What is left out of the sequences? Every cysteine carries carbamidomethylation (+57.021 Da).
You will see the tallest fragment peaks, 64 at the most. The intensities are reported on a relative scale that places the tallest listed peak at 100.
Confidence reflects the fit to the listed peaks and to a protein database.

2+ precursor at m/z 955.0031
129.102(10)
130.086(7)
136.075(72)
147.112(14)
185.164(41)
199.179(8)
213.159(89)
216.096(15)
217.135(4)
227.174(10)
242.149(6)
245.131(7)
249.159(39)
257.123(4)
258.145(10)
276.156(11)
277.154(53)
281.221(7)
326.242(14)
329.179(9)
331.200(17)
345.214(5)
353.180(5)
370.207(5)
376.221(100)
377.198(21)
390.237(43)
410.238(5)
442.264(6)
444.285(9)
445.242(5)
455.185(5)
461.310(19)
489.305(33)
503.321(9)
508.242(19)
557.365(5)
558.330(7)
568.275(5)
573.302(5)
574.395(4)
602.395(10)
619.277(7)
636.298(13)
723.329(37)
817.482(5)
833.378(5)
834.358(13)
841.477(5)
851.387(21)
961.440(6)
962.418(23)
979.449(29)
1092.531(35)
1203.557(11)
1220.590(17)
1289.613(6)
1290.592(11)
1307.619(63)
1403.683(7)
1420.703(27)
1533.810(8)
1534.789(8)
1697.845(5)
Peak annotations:
  147.112 y1
  276.156 y2
  377.198 y3
  508.242 y4
  636.298 y5
  723.329 y6
  851.387 y7
  979.449 y8
  1092.531 y9
  1220.590 y10
  1307.619 y11
  1420.703 y12
  213.159 b2
  376.221 b3
  489.305 b4
  602.395 b5
  817.482 b7
  129.102 y1-H2O
  130.086 y1-NH3
  258.145 y2-H2O
  619.277 y5-NH3
  833.378 y7-H2O
  834.358 y7-NH3
  961.440 y8-H2O
  962.418 y8-NH3
  1203.557 y10-NH3
  1289.613 y11-H2O
  1290.592 y11-NH3
  1403.683 y12-NH3
  185.164 a2
  461.310 a4
  574.395 a5
  199.179 internal-LL-CO
  216.096 internal-SQ
  227.174 internal-LL
  242.149 internal-QL
  249.159 internal-LY-CO
  257.123 internal-QQ
  277.154 internal-LY
  329.179 internal-LSQ
  370.207 internal-QLQ
  390.237 internal-LYL
  442.264 internal-LLSQ
  503.321 internal-LYLL
  136.075 Y immonium
Potential peptides:
1) VLYLLSQLQQSQMTEK, probability 0.99
Elemental formula: C84H141N21O27S
Calculated monoisotopic mass: 1908.0026 Da
Precursor mass error: -5.8 ppm
Explained intensity: 88%
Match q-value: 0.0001
Source protein: Chromosome-associated kinesin KIF4 (Kif4, P33174)
Position in protein: 932-947

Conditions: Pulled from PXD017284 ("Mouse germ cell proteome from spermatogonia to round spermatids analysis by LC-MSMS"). The biological source of the sample is Mus musculus. The sample: material: male germ cells; fraction: fraction 5. Protein digestion was performed with trypsin. MS/MS on Q Exactive HF, fragmentation by HCD.